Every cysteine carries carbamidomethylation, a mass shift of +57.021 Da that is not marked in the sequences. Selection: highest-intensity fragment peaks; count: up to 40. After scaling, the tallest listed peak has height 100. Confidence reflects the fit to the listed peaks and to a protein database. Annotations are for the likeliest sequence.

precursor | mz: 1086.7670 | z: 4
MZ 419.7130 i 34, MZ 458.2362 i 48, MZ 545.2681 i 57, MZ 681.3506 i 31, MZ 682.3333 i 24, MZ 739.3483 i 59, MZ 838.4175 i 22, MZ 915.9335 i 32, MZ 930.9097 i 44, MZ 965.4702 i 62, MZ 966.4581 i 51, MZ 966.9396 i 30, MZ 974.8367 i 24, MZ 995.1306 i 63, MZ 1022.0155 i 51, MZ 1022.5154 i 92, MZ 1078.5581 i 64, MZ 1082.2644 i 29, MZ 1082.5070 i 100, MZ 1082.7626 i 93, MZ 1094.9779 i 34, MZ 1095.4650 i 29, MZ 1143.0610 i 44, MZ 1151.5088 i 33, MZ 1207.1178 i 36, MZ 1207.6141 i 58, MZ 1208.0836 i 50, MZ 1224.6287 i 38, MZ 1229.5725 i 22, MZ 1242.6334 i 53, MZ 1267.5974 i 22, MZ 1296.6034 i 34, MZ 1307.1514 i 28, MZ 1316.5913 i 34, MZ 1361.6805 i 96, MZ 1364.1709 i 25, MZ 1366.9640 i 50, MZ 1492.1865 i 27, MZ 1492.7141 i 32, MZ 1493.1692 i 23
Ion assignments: 458.2362 -> y4+, 545.2681 -> y5+, 682.3333 -> y6+, 739.3483 -> y7+, 838.4175 -> y8+, 419.7130 -> y8++, 1082.5070 -> y10+, 1229.5725 -> y11+, 1316.5913 -> y12+, 930.9097 -> y18++, 1094.9779 -> y21++, 1151.5088 -> y22++, 1492.1865 -> y29++, 995.1306 -> y29+++, 1224.6287 -> b10+, 1361.6805 -> b11+, 681.3506 -> b11++, 915.9335 -> b16++, 965.4702 -> b17++, 1022.0155 -> b18++, 1078.5581 -> b19++, 1143.0610 -> b20++, 1207.1178 -> b21++, 1242.6334 -> b22++, 1364.1709 -> b25++, 1366.9640 -> b38+++, 1207.6141 -> b10-NH3+, 1082.2644 -> precursor-H2O++++, 1022.5154 -> b18++ isotope
Peptide call: VYDITRFLSEHPGGEEVLLEQAGADATESFEDVGHSPDAR
Probability: 0.90
Other contenders: none
Mods: none | Elemental formula: C188H283N51O68 | Monoisotopic mass: 4343.0255 Da | Mass error: +3.1 ppm | Explained intensity: 77% | Source protein: Cytochrome b5 type B (Cyb5b, Q9CQX2) | Measured neutral mass: 4343.039 Da | Residues the ladder does not order: V1-E10, P12-E16, G23-D25, A26-E28, E31-D32, P37-D38, A39-R40

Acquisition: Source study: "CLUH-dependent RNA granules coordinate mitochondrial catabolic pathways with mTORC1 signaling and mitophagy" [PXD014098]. The sample was taken from Mus musculus. Conditions of this sample: material: primary hepatocytes; genotype: liver-specific Cluh knockout. The proteins were cleaved with trypsin. How were the spectra acquired? On Q Exactive, using HCD.